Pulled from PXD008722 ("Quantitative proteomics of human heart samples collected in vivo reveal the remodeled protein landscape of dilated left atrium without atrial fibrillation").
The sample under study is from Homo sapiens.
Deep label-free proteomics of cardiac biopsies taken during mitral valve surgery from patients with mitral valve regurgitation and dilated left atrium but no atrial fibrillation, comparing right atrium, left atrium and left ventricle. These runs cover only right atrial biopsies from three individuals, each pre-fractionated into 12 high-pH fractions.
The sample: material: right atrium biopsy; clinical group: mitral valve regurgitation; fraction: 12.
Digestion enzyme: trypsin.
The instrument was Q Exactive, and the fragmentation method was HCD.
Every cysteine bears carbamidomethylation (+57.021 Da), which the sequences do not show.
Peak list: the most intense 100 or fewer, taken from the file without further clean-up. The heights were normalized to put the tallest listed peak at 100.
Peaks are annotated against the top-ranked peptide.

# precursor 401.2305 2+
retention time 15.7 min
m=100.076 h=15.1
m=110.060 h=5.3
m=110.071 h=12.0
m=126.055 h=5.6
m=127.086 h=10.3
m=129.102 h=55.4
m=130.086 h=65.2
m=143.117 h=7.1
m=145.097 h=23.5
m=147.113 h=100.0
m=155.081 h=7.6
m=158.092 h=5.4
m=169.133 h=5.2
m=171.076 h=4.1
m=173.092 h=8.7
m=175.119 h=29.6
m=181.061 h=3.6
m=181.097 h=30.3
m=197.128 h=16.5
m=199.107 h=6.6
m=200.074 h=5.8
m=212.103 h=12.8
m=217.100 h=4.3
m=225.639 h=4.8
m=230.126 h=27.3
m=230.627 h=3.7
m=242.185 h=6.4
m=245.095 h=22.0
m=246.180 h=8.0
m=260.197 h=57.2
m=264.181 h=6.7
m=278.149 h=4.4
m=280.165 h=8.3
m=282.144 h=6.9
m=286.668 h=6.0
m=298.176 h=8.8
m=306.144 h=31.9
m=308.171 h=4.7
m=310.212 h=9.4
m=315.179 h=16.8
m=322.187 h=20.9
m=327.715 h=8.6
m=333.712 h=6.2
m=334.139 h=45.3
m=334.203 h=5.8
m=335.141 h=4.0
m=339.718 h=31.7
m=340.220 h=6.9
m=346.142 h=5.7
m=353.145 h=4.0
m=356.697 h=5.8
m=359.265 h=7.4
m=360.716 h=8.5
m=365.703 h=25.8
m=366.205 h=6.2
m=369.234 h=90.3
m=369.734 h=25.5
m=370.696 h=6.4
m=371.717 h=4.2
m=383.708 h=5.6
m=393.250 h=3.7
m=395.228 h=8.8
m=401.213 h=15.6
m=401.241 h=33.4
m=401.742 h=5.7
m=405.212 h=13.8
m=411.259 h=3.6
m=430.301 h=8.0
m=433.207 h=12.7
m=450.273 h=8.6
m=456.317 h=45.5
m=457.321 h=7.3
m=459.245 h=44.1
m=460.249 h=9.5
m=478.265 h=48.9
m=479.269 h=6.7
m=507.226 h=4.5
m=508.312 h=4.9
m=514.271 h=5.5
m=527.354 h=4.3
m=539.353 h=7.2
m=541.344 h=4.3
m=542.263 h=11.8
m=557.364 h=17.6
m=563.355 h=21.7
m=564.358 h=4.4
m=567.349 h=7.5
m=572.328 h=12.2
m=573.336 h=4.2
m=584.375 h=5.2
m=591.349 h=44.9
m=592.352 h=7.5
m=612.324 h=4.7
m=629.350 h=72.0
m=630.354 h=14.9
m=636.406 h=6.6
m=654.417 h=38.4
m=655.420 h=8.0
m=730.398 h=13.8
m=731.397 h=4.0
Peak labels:
147.113,y1 +K
260.197,y2 +I
359.265,y3 +V
456.317,y4 +P
557.364,y5 +T
654.417,y6 +P
327.715,y6 2+
245.095,b2 +M[+15.9949]P
346.142,b3 +T
542.263,b5 +PV
129.102,y1-H2O
130.086,y1-NH3
242.185,y2-H2O
539.353,y5-H2O
636.406,y6-H2O
181.097,b2-CH4SO
282.144,b3-CH4SO
478.265,b5-CH4SO
591.349,b6-CH4SO
217.100,a2
514.271,a5
280.165,internal TPV-H2O
298.176,internal TPV
310.212,internal PVI
395.228,internal PTPV
411.259,internal TPVI
508.312,internal PTPVI
457.321,y4 isotope
479.269,b5-CH4SO isotope
592.352,b6-CH4SO isotope
655.420,y6 isotope
Ranking: {"M[+15.9949]PTPVIK": "firm, 99%"}
Modifications: oxidation on M1
Share of listed intensity explained: 42%
Organism: Homo sapiens
Residues whose order the peaks leave open: none